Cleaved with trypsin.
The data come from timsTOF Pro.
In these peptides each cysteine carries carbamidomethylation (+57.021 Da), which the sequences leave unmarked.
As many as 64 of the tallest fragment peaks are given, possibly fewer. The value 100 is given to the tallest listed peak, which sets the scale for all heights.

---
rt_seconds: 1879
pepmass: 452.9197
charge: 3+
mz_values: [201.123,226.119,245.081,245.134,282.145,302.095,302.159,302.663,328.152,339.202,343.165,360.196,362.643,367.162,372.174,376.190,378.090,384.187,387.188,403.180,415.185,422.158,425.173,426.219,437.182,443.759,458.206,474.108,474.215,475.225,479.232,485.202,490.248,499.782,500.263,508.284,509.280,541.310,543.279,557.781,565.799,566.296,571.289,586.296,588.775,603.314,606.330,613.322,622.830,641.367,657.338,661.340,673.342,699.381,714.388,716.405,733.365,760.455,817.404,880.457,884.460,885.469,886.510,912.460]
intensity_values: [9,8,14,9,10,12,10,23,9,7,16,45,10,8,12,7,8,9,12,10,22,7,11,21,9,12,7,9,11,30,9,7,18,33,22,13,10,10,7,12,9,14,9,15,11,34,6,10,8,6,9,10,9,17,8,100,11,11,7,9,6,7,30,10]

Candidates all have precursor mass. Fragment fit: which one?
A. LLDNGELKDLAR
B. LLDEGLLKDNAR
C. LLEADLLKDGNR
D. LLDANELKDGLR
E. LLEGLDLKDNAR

Answer: B, LLDEGLLKDNAR. Match counts for b and y ions: 2 for A, 9 for B, 1 for C, 2 for D and 6 for E.

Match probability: 99%
Explained peaks: 302.095 int DEG; 302.159 y5^2; 360.196 y3; 415.185 int LDEG; 443.759 y8^2; 458.206 y4-NH3; 475.225 y4; 508.284 y9^2; 565.799 y10^2; 586.296 y5-NH3; 603.314 y5; 613.322 y11-H2O^2; 699.381 y6-NH3; 716.405 y6; 886.510 y8